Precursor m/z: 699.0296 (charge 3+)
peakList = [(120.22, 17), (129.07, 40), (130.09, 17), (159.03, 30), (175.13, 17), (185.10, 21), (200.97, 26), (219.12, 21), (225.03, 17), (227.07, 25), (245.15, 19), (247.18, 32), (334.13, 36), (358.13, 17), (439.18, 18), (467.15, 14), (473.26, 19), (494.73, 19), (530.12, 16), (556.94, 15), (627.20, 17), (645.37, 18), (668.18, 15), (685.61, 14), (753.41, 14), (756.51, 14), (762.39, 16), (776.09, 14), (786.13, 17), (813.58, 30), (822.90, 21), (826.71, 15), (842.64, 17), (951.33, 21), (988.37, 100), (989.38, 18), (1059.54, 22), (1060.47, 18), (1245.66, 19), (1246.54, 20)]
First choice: EDLVFVFWAPEEASLKSK - high, 90%
Chemical formula: C99H147N21O29; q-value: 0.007; Neutral mass: 2094.067 Da; Order taken from the database: E1-D2, V4-F7, P10-E11, E12-K18
Peaks accounted for: 988.37 [y9], 129.07 [y1-H2O], 159.03 [W immonium], 227.07 [b2-H2O], 1059.54 [y10], 494.73 [y9²⁺], 245.15 [b2], 1245.66 [y11], 439.18 [b4-H2O], 1060.47 [y10 iso1], 989.38 [y9 iso1], 358.13 [b3], 530.12 [y10²⁺], 762.39 [y7]

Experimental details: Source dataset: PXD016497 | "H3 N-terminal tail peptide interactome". Sample: Xenopus laevis. Experimental condition: material: egg extract; extract: biotinylated H3.3 N-terminal tail peptide pull-down, streptavidin beads. Digestion was done with trypsin. MS2 spectra: HCD, acquired on Orbitrap Fusion. Low-resolution MS/MS; allow 0.5 m/z on fragment masses.